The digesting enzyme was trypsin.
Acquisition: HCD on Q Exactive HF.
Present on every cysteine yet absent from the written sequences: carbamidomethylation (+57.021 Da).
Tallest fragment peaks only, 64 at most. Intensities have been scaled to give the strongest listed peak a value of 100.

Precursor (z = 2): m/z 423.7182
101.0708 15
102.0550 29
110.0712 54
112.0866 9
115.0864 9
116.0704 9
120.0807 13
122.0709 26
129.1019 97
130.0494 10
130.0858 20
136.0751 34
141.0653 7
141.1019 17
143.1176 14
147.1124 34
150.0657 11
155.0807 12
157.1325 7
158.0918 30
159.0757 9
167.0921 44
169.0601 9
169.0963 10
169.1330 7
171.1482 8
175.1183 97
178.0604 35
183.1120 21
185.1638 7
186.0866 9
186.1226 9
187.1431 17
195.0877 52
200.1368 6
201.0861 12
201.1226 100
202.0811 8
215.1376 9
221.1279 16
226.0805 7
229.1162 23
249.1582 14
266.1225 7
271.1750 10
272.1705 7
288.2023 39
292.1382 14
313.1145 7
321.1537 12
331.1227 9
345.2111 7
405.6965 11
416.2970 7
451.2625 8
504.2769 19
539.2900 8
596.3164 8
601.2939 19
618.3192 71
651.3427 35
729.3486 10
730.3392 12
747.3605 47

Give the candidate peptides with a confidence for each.
VENSELR (98%)

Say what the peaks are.
102.0550,imm E
112.0866,imm R-NH3
158.0918,y1-NH3
175.1183,y1
201.1226,a2
229.1162,b2
271.1750,y2-NH3
288.2023,y2
313.1145,internal ENS-H2O
331.1227,internal ENS
504.2769,y4
601.2939,y5-NH3
618.3192,y5
729.3486,y6-H2O
730.3392,y6-NH3
747.3605,y6

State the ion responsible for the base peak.
m/z 201.1226 corresponds to a2, i.e. the first 2 residues (VE), charge 1+, minus CO.

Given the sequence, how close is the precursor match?
Against the calculated m/z of 423.7194, the error is -2.9 ppm.